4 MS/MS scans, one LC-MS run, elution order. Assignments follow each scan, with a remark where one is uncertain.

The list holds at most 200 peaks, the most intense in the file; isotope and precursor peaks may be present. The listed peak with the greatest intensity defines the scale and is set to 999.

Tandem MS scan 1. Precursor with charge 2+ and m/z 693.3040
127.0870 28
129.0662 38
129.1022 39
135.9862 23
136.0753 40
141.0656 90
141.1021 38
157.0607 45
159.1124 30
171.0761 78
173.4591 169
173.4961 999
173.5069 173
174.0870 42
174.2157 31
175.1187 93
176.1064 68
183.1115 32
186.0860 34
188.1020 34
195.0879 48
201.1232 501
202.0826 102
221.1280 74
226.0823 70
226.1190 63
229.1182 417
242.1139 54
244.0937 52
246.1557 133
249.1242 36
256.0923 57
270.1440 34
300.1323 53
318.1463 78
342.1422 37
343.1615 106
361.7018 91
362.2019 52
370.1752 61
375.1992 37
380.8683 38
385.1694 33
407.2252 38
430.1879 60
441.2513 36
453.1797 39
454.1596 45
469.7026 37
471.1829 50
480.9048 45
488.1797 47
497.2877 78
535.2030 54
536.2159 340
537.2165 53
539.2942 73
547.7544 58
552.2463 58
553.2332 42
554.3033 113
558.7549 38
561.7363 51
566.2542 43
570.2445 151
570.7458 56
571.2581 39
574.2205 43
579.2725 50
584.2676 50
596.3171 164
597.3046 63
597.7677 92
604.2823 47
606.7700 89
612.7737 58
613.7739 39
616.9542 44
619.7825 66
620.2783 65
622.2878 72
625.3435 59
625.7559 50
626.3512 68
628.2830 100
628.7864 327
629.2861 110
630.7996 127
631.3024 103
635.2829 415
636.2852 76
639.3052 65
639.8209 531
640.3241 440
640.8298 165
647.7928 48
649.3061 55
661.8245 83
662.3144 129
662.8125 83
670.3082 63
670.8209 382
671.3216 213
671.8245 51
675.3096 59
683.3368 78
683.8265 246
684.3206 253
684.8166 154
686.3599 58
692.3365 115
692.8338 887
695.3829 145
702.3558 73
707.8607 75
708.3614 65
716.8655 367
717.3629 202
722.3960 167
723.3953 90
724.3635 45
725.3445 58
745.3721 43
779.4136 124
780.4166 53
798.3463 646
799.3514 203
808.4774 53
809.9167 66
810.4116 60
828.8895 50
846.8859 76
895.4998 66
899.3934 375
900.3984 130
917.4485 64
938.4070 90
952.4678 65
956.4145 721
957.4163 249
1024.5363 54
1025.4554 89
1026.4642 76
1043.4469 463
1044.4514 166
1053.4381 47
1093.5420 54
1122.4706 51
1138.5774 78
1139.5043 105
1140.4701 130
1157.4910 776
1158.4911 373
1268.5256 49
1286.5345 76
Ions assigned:
175.1187 → y(1)
246.1557 → y(2)
375.1992 → y(3)
536.2159 → y(4)
635.2829 → y(5)
798.3463 → y(6)
899.3934 → y(7)
956.4145 → y(8)
1043.4469 → y(9)
1157.4910 → y(10)
1286.5345 → y(11)
229.1182 → b(2)
343.1615 → b(3)
938.4070 → y(8)-H2O
469.7026 → y(8)-H2O²⁺
1268.5256 → y(11)-H2O
201.1232 → a(2)
136.0753 → Y immonium
537.2165 → y(4) isotope
636.2852 → y(5) isotope
799.3514 → y(6) isotope
900.3984 → y(7) isotope
957.4163 → y(8) isotope
1044.4514 → y(9) isotope
1158.4911 → y(10) isotope
Candidate peptides:
1. VENSGTYVC[+58.0055]EAR	99%
Modifications: carboxymethylation on C9; Chemical formula: C56H88N16O23S; Calculated mass: 1384.5929 Da; Matched intensity: 34%; Taxon: Sus scrofa

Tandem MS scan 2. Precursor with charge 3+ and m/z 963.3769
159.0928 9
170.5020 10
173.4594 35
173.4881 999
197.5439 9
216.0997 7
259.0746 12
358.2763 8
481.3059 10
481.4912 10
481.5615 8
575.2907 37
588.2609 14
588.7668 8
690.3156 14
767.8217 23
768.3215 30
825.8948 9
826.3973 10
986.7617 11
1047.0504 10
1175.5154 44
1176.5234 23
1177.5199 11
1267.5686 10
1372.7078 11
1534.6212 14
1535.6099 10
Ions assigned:
575.2907 → y(5)
690.3156 → y(6)
1175.5154 → y(10)
588.2609 → y(10)²⁺
1534.6212 → y(13)
767.8217 → y(13)²⁺
216.0997 → b(2)
159.0928 → W immonium
588.7668 → y(10)²⁺ isotope
768.3215 → y(13)²⁺ isotope
1176.5234 → y(10) isotope
1177.5199 → y(10) 2nd isotope
Candidate peptides:
1. SQC[+58.0055]C[+58.0055]SSLGAAWGSPC[+58.0055]TPC[+58.0055]QVDPIC[+58.0055]GK	60%
2. none of these	40%

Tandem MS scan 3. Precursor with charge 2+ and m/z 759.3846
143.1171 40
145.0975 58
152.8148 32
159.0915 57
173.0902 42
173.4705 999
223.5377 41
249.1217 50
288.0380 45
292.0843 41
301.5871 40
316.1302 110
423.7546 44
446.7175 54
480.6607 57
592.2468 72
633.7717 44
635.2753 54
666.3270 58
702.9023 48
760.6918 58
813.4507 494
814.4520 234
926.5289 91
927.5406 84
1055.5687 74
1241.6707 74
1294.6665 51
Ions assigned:
813.4507 → y(7)
926.5289 → y(8)
1055.5687 → y(9)
1241.6707 → y(10)
592.2468 → b(4)
249.1217 → a(2)
159.0915 → W immonium
814.4520 → y(7) isotope
Candidate peptides:
1. FEWELPLDEALR	90%
Modifications: none; Chemical formula: C71H104N16O21; Calculated mass: 1516.7562 Da; Matched intensity: 36%

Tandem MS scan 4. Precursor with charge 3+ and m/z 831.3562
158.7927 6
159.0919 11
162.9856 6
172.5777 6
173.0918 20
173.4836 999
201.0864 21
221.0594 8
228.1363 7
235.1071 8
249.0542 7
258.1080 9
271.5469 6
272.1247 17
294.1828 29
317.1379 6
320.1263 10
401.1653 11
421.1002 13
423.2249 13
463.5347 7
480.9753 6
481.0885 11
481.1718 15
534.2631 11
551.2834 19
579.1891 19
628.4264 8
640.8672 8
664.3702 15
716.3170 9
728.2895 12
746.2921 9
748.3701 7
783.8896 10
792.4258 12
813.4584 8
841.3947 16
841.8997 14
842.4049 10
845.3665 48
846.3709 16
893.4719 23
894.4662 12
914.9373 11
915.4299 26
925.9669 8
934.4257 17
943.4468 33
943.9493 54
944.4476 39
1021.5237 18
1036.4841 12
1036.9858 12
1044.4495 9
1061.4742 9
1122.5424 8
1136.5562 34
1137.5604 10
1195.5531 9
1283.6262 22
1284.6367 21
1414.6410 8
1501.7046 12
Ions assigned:
294.1828 → y(2)
748.3701 → y(13)²⁺
783.8896 → y(14)²⁺
841.3947 → y(15)²⁺
914.9373 → y(16)²⁺
943.4468 → y(17)²⁺
1036.4841 → y(18)²⁺
249.0542 → b(2)
421.1002 → b(4)
221.0594 → a(2)
159.0919 → W immonium
841.8997 → y(15)²⁺ isotope
842.4049 → y(15)²⁺ 2nd isotope
943.9493 → y(17)²⁺ isotope
944.4476 → y(17)²⁺ 2nd isotope
1036.9858 → y(18)²⁺ isotope
Candidate peptides:
1. C[+58.0055]SDGWGFDASTLDEHGAMLFFK	90%
Modifications: carboxymethylation on C1; Chemical formula: C111H154N26O36S2; Calculated mass: 2491.0460 Da; Matched intensity: 15%; Taxon: Sus scrofa

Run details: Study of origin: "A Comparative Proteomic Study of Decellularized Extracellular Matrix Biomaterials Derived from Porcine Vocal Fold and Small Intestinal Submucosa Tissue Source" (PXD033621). Sample: Sus scrofa. Sample details: material: vocal fold; treatment: native (not decellularized). The proteins underwent trypsin digestion. The instrument in this experiment was Orbitrap Fusion.